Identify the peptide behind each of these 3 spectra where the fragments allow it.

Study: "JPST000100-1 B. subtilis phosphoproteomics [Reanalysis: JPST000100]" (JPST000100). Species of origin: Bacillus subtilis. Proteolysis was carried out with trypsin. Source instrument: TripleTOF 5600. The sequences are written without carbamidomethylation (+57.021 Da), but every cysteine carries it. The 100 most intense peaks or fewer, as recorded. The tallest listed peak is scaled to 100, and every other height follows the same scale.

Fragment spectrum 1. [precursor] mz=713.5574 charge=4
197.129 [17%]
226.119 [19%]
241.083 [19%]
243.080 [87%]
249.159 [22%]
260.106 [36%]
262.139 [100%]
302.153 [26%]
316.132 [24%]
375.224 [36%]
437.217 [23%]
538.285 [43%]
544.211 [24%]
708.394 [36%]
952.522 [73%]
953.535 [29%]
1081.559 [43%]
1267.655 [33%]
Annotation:
| m/z | ion |
|---|---|
| 262.14 | y2 |
| 243.08 | b2-17 |
| 952.52 | y8 |
| 538.29 | y4 |
| 1081.56 | y9 |
| 375.22 | y3 |
| 260.11 | b2 |
| 708.39 | y6 |
| 1267.66 | y10 |
| 302.15 | internal IMG |
| 316.13 | internal WE |
Match: MQEAS(ph)NGKDTM(ox)TGHWEIMGLYIDK (confidence 0.35); alternatively MQEASNGKDT(ph)M(ox)TGHWEIMGLYIDK (confidence 0.25); alternatively MQEASNGKDTM(ox)T(ph)GHWEIMGLYIDK (confidence 0.25)
Observed mass: 2850.200 Da

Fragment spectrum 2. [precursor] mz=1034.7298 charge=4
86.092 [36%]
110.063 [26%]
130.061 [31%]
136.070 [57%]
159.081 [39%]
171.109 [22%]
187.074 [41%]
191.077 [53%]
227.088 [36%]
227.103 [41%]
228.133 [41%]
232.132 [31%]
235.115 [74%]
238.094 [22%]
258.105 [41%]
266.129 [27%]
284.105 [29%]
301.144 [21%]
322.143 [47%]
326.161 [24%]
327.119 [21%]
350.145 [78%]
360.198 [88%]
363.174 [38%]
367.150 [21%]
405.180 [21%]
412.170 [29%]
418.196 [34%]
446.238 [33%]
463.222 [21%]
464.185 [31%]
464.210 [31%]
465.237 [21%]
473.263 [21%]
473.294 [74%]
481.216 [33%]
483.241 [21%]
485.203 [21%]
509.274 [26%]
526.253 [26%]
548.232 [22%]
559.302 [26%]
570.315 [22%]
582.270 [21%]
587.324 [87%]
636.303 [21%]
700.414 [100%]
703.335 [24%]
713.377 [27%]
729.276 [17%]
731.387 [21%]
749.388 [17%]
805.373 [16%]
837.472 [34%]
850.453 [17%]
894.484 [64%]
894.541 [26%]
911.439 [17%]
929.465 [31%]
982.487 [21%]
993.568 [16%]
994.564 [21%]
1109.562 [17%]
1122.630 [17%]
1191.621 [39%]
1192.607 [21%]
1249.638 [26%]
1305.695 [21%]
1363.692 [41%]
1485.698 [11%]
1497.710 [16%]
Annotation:
| m/z | ion |
|---|---|
| 700.41 | y7 |
| 360.20 | y4 |
| 587.32 | y6 |
| 350.15 | b2 |
| 894.48 | y9 |
| 228.13 | internal AVG |
| 1363.69 | y14-17 |
| 1191.62 | y12-18 |
| 363.17 | internal PHQ |
| 837.47 | y8 |
| 464.19 | b3 |
| 994.56 | y10 iso1 |
| 1192.61 | y12-17 |
| 993.57 | y10 |
| 1485.70 | b12-98 |
Match: YWNQYPHQT(ph)LTASGEAVGLPEGQM(ox)GNSEVGHLNIGAGR isolated at M+1 (confidence 0.30); alternatively YWNQYPHQTLT(ph)ASGEAVGLPEGQM(ox)GNSEVGHLNIGAGR isolated at M+1 (confidence 0.10); alternatively YWNQYPHQTLTAS(ph)GEAVGLPEGQM(ox)GNSEVGHLNIGAGR isolated at M+1 (confidence 0.05)
Observed mass: 4134.890 Da (M+1 peak)

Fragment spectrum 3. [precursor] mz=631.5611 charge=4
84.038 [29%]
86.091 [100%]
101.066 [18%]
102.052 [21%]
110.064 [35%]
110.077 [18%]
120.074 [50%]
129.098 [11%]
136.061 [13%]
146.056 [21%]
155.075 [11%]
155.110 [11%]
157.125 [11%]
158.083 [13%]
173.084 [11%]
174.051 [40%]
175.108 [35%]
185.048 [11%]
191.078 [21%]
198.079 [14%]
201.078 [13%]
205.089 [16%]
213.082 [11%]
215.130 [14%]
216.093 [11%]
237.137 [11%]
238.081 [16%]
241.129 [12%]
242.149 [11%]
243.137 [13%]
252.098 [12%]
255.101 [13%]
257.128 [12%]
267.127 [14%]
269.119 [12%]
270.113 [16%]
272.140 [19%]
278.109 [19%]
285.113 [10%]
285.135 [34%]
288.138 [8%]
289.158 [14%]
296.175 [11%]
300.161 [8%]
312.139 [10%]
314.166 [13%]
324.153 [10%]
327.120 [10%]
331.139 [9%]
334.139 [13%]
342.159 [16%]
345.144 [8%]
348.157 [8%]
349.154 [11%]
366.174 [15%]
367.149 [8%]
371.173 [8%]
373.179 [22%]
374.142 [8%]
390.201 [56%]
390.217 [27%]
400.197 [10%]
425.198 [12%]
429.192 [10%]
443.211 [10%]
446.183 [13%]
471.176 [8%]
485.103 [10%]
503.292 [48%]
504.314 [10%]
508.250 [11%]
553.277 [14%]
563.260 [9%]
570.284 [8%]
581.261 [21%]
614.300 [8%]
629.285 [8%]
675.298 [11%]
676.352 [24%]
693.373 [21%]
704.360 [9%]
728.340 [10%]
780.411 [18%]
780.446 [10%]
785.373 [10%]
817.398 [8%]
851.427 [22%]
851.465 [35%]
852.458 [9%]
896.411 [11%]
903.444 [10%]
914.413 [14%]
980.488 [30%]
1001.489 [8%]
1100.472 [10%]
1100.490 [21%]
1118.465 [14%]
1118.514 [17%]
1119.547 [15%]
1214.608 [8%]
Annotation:
| m/z | ion |
|---|---|
| 503.29 | y4 |
| 980.49 | y8 |
| 390.22 | y3 |
| 676.35 | y5-17 |
| 851.43 | y7 |
| 373.18 | y3-17 |
| 693.37 | y5 |
| 581.26 | b6 |
| 272.14 | y2-17 |
| 780.41 | y6 |
| 1118.51 | b11 |
| 289.16 | y2 |
| 553.28 | a6 |
| 914.41 | b9 |
| 896.41 | b9-18 |
| 785.37 | b8 |
| 728.34 | b7 |
| 1100.47 | b11-18 |
| 563.26 | b6-18 |
| 345.14 | b4 |
Match: GGTEVHFGEFGIQALEASW(kyn)ITNR (confidence 0.40)
Observed mass: 2522.215 Da